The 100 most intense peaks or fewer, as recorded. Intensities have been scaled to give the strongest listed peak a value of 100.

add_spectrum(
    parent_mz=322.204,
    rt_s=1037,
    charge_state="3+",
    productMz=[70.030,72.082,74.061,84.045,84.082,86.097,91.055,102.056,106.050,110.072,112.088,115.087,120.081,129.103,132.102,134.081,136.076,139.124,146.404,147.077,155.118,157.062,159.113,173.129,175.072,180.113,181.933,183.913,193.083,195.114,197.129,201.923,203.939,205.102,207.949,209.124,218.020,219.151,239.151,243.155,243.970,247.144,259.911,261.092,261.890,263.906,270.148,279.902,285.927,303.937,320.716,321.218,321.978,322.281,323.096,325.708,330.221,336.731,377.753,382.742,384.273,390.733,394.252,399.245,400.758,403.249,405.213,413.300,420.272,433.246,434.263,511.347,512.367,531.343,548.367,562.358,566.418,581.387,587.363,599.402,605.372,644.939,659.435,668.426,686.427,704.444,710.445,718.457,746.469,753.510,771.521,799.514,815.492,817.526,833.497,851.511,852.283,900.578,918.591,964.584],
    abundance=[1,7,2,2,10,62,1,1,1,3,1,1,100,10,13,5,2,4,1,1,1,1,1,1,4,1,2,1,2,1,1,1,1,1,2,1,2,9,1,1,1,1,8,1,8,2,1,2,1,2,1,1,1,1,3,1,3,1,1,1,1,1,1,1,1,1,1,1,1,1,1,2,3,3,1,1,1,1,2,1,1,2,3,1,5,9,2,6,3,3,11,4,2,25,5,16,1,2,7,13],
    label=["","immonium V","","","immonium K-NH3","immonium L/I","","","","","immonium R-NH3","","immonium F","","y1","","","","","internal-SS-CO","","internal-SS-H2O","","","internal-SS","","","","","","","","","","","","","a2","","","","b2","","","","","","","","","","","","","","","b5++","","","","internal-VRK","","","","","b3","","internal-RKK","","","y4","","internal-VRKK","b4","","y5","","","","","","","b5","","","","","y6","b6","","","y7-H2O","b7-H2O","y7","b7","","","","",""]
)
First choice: FVRKKSSL
Probability: 0.99
Modified residues: none; Chemical formula: C44H77N13O11; Bonds covered: 7 of 7; Source protein: N-acetyltransferase ESCO2 (ESCO2, Q56NI9); Position in protein: 212-219; Stretches of unproven order: none

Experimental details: The sample comes from Homo sapiens. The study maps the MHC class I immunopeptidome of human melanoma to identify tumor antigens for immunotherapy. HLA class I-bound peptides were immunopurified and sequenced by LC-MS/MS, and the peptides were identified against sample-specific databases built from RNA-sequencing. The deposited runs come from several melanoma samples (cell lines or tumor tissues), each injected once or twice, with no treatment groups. The sample: extract: MHC class I immunoprecipitated peptides. The samples were not digested with a protease. The mass spectrometer was orbitrap.